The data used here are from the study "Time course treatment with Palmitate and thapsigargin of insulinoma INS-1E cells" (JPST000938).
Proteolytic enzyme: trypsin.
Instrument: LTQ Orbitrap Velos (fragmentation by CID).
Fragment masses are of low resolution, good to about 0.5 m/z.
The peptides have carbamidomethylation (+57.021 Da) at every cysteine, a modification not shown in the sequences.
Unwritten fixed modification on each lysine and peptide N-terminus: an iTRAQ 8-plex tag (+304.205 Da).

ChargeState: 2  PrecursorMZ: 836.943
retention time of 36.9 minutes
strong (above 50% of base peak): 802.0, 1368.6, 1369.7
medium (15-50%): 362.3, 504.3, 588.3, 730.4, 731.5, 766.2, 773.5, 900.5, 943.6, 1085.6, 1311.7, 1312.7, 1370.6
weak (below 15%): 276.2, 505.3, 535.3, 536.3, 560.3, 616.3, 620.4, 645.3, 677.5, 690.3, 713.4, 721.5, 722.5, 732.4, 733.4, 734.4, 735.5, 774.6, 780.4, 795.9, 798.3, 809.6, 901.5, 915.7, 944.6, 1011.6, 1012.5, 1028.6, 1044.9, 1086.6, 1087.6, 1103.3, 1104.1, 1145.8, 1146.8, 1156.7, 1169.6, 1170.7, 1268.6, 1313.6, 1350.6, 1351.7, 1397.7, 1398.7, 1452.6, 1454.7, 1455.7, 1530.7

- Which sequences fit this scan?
  GPEGQGLPEVETR (prob. 99%)

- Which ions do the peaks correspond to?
  276.2,y2
504.3,y4
730.4,y6
900.5,y8
1028.6,y9
1085.6,y10
1311.7,y12
362.3,b1
588.3,b3
645.3,b4
773.5,b5
943.6,b7
1169.6,b9
1268.6,b10
1397.7,b11
616.3,y5-NH3
713.4,y6-NH3
1011.6,y9-NH3
560.3,a3
505.3,y4+i
731.5,y6+i
774.6,b5+i
901.5,y8+i
944.6,b7+i
1086.6,y10+i
1170.7,b9+i
1312.7,y12+i
1398.7,b11+i

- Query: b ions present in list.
  b1, b3, b4, b5, b7, b9, b10 and b11.

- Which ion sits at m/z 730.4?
  The peak at m/z 730.4 is y6: the last 6 residues (PEVETR), charge 1+.

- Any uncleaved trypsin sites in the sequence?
  Missed cleavages: none.